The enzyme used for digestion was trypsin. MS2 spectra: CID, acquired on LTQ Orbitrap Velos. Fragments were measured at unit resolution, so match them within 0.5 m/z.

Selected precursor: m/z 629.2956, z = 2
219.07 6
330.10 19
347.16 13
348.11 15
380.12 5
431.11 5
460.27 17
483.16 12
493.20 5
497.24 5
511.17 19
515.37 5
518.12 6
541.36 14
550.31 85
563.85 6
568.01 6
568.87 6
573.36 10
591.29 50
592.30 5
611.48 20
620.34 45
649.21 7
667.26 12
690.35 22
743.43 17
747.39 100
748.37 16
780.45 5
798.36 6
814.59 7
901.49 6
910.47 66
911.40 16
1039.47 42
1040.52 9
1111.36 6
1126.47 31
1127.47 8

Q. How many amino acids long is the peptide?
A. 11 residues in total.

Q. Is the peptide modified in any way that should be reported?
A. Negative.

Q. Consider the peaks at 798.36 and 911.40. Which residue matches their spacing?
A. The difference is 113.04, which corresponds to leucine or isoleucine (L/I), residue mass 113.08.

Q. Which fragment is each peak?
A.
347.16 y3
460.27 y4
591.29 y5
690.35 y6
747.39 y7
910.47 y8
1039.47 y9
1126.47 y10
563.85 y10^2+
219.07 b2
348.11 b3
511.17 b4
667.26 b6
798.36 b7
911.40 b8
1111.36 b10
573.36 y5-18
330.10 b3-18
493.20 b4-18
649.21 b6-18
483.16 a4
620.34 precursor-18^2+
592.30 y5 isotope
748.37 y7 isotope
1040.52 y9 isotope
1127.47 y10 isotope

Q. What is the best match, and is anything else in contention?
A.
1. MSEYGVMLAEK - firm

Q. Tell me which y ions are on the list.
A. y3, y4, y5, y6, y7, y8, y9 and y10.